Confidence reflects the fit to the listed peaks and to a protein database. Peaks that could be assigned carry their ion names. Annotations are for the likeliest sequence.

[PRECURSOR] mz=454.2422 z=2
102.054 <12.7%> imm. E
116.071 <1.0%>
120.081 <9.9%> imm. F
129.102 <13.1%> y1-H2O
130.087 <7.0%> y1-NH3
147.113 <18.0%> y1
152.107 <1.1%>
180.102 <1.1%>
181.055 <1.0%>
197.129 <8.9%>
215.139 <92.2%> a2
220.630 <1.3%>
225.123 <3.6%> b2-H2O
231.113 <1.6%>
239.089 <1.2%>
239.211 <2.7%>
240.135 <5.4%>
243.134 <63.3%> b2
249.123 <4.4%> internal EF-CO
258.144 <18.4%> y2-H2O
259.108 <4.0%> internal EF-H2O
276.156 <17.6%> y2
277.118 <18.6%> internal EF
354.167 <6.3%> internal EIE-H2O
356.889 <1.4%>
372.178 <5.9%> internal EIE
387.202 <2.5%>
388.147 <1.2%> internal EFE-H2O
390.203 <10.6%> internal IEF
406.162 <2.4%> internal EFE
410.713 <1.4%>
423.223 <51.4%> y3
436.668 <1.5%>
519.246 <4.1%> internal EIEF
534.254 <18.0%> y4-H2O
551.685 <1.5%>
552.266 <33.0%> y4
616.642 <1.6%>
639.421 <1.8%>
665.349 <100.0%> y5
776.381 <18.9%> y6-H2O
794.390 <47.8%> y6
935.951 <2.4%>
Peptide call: LEIEFEK (98%)
Elemental formula: C42H66N8O14 | Explained intensity: 94% | Backbone bonds with an ion: 6 of 6 | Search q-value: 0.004 | Source protein: Uncharacterized protein (ACA1_376780, L8HHM4) | Position in protein: 74-80 | Organism: Acanthamoeba castellanii | Order not fixed by the main ion series: none

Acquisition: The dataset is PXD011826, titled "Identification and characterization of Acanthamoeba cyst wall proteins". Sampled organism(s): Acanthamoeba castellanii str. Neff. Proteomic identification of cyst wall proteins of Acanthamoeba castellanii from purified mature cyst walls. Biological replicates were digested in solution or in gel with trypsin or chymotrypsin and analysed by LC-MS/MS to identify lectin families. Sample conditions: strain: Neff; material: purified mature cyst walls. The sample was digested using trypsin.